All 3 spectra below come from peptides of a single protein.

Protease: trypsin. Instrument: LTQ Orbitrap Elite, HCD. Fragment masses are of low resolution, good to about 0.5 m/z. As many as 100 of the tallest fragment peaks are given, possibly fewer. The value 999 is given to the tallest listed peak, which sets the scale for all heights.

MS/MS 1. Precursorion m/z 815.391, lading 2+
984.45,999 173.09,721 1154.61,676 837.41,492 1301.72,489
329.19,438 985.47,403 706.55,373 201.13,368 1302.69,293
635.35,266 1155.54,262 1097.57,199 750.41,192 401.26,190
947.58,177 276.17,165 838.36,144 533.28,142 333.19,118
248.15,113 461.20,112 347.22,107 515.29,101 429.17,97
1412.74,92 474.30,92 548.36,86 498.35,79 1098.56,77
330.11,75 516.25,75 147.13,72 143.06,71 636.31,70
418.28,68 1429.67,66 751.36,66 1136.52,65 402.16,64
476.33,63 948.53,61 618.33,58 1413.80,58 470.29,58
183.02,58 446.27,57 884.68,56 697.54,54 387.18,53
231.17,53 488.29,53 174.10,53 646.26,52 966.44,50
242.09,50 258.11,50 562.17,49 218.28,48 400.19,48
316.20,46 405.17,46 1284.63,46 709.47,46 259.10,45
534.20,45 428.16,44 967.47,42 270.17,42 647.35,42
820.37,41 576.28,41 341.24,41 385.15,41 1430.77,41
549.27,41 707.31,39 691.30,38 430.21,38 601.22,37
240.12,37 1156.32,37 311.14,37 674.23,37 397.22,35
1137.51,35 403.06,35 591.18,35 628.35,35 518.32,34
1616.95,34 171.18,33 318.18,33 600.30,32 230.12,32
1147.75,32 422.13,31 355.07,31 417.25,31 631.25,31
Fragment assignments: y1 147.13, y2 276.17, y3 347.22, y4 461.20, y5 548.36, y6 635.35, y7 750.41, y8 837.41, y9 984.45, y10 1097.57, y11 1154.61, y12 1301.72, y13 1429.67, b2 201.13, b3 329.19, b4 476.33, b5 533.28, y2-H2O 258.11, y8-NH3 820.37, y9-H2O 966.44, y11-H2O 1136.52, y12-NH3 1284.63, y13-NH3 1412.74, y13-H2O(2+) 706.55, b3-H2O 311.14, b5-H2O 515.29, b6-H2O 628.35, a2 173.09, b5 isotope 534.20, y6 isotope 636.31, y7 isotope 751.36, y8 isotope 838.36, y9 isotope 985.47, y10 isotope 1098.56, y11 isotope 1155.54, y12 isotope 1302.69, y13-NH3 isotope 1413.80, y13 isotope 1430.77
Candidates, best first:
1. SIQFGIFSDSSNAEK (prob. 99%)

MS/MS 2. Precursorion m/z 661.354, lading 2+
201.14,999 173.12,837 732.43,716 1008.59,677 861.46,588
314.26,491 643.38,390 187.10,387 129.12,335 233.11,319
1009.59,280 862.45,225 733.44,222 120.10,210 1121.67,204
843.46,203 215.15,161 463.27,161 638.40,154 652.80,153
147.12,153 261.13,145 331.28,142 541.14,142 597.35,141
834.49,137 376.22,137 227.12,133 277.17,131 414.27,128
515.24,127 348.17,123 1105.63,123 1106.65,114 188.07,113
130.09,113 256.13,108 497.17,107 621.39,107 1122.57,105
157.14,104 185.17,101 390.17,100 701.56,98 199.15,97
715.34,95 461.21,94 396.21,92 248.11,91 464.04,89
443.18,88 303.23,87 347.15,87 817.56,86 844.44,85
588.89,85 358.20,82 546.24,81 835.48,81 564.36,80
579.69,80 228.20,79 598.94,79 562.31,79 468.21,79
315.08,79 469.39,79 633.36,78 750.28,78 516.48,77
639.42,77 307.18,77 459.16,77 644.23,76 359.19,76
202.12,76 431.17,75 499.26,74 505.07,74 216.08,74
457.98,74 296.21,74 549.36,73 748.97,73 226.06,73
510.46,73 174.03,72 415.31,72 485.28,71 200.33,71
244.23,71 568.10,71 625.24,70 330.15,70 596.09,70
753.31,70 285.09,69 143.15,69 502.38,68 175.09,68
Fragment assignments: y1 147.12, y2 248.11, y3 376.22, y4 463.27, y5 564.36, y6(2+) 331.28, y7 732.43, y8 861.46, y9 1008.59, y10 1121.67, b2 201.14, b3 314.26, b4 461.21, y1-H2O 129.12, y8-H2O 843.46, b3-H2O 296.21, b6-H2O 643.38, a2 173.12, a5 562.31, a6 633.36, immonium F 120.10, b6-H2O isotope 644.23, y7 isotope 733.44, y8 isotope 862.45, y9 isotope 1009.59, y10 isotope 1122.57
Candidates, best first:
1. SLLFEAPTSQTK (prob. 99%)

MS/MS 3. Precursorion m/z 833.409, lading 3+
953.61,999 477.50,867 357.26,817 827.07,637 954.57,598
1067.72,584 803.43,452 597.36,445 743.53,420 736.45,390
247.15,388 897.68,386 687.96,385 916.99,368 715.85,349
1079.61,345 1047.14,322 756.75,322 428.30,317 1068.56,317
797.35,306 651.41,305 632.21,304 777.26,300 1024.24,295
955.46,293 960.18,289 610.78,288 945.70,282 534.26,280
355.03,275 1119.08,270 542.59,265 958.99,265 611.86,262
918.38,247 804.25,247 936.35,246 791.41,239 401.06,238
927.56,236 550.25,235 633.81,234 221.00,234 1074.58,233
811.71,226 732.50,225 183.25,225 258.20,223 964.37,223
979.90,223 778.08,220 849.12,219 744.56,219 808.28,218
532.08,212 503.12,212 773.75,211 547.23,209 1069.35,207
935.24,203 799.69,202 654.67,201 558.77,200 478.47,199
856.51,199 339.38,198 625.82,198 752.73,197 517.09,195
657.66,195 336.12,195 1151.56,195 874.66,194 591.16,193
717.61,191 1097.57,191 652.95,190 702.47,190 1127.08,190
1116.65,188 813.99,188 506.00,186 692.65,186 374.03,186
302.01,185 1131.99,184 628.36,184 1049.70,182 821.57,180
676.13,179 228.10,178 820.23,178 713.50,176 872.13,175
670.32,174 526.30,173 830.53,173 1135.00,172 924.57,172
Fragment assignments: y4 428.30, y6 628.36, y7 743.53, y8 856.51, y9 953.61, y10 1067.72, y11(2+) 591.16, b2 258.20, b5 632.21, y3 or b3 357.26, y9(2+) or b8(2+) 477.50, y14(2+) or b13(2+) 773.75, y7 isotope 744.56, y9 isotope 954.57, y10 isotope 1068.56
Candidates, best first:
1. EQVM[+15.9949]QYTGYDSLNPIDSLAPIK (prob. 99%)

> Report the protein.
Chitinase II (Ccel_2893, B8I887, Ruminiclostridium cellulolyticum).

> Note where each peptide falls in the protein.
SIQFGIFSDSSNAEK (108-122), EQVMQYTGYDSLNPIDSLAPIK (231-252), SLLFEAPTSQTK (408-419).

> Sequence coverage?
Of 587 residues, they cover 49 (8%).